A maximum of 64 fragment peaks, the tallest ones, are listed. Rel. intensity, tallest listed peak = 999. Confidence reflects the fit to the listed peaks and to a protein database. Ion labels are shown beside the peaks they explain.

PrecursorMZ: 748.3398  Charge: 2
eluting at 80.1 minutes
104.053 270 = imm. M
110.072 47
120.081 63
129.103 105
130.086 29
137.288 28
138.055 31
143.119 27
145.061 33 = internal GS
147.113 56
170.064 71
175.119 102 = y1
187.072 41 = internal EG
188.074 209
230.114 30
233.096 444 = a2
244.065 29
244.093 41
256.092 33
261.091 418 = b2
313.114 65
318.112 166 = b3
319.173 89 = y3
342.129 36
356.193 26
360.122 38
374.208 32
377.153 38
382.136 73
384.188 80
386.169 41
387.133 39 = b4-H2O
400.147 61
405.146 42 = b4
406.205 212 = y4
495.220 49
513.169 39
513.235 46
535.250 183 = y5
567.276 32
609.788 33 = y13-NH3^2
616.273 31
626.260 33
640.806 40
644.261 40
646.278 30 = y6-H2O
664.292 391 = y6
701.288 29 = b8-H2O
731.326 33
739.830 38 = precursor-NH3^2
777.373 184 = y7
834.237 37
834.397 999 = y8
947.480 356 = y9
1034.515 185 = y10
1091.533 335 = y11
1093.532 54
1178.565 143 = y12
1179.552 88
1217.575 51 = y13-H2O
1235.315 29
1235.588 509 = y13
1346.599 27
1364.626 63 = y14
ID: MEGSGSLGLEESGSR - 99%
Molecular formula: C58H98N18O26S | Calculated mass: 1494.6620 Da | Mass error: +2.0 ppm | Intensity explained: 74% | Backbone bonds with an ion: 13 of 14 | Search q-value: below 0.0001 | Species: Mus musculus | Neutral mass: 1494.665 Da

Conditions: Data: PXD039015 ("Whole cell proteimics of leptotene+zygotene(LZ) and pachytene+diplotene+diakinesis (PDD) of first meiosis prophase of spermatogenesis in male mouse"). Species of origin: Mus musculus. Proteins were cut into peptides with trypsin. Setup: Q Exactive Plus, HCD.